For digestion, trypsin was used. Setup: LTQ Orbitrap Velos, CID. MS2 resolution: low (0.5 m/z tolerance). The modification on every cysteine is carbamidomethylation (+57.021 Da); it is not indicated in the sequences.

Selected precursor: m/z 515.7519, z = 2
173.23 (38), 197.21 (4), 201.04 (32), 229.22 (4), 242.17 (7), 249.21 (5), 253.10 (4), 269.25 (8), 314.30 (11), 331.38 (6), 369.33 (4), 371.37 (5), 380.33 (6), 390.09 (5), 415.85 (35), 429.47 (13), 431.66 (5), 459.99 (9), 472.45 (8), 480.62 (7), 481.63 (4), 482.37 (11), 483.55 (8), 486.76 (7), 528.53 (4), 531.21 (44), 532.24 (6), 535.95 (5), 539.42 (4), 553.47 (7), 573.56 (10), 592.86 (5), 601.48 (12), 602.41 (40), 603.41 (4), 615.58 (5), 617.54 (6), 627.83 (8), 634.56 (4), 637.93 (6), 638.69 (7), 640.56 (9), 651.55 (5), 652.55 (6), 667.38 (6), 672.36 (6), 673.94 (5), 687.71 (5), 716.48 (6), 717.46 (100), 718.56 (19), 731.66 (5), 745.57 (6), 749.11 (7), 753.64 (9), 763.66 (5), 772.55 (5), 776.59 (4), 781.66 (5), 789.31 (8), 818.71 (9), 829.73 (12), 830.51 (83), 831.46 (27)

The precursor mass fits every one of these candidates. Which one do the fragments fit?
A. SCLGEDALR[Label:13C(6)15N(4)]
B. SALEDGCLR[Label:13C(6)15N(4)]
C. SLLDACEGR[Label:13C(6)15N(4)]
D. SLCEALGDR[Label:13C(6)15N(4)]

Choice C, SLLDACEGR[Label:13C(6)15N(4)]. Ion matches (b and y): 3 for A, 3 for B, 12 for C and 6 for D.

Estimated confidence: 0.99
Annotated peaks:
ion	m/z
a2	173.23
b2	201.04
y2	242.17
b3	314.30
y3	371.37
y7^2+	415.85
b4	429.47
y8^2+ or a5	472.45
b5-H2O	482.37
y4	531.21
y4 isotope	532.24
y5	602.41
y5 isotope	603.41
y6	717.46
y6 isotope	718.56
b7	789.31
y7	830.51
y7 isotope	831.46